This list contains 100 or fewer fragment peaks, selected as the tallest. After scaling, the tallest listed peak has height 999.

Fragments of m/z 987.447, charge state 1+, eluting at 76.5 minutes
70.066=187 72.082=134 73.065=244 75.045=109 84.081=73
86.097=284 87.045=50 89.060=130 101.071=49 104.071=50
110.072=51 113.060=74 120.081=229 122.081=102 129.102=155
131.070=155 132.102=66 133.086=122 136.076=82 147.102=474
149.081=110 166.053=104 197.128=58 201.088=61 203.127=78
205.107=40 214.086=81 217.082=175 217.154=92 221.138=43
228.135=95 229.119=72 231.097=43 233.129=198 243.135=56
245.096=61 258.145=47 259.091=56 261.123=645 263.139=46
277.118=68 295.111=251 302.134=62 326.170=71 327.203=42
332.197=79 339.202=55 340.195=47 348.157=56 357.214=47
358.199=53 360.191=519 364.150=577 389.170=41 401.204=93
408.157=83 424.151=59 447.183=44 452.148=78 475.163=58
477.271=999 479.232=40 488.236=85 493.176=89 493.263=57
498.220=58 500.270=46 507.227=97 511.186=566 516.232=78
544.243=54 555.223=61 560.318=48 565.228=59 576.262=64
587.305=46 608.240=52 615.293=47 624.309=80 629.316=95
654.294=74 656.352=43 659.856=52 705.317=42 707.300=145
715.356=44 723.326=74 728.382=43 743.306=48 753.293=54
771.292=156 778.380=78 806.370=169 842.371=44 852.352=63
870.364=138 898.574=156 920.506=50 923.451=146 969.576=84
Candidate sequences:
- SEFM[Oxidation]PYVV	99%
PTMs: oxidation on M4; Calculated monoisotopic mass: 986.4419 Da; Intensity explained: 41%; Backbone bonds with an ion: 6 of 7; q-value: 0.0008; Protein's organism: Homo sapiens
Marked peaks: 477.271: y4 | 364.150: b3 | 511.186: b4 | 360.191: internal PYV | 120.081: imm F | 70.066: imm P | 217.082: b2 | 806.370: b7-CH4SO | 923.451: prec-CH4SO | 707.300: b6-CH4SO | 870.364: b7 | 72.082: imm V | 507.227: internal M[Oxidation]PYV | 217.154: y2 | 493.176: b4-H2O | 408.157: internal M[Oxidation]PY | 136.076: imm Y | 624.309: y5 | 852.352: b7-H2O | 424.151: internal EFM[Oxidation] | 753.293: b6-H2O | 544.243: b5-CH4SO | 608.240: b5 | 842.371: a7

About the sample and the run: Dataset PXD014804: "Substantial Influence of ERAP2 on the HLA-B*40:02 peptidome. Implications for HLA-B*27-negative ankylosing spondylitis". organism=Homo sapiens. Sample conditions: strain: HMy2.C1R transfected with HLA-B*40:02; material: B lymphoblastoid cells; extract: HLA class I-bound peptides (W6/32 immunoaffinity, acid elution). Enzyme field: none; sample not digested. MS instrument: Q Exactive | fragmentation: HCD.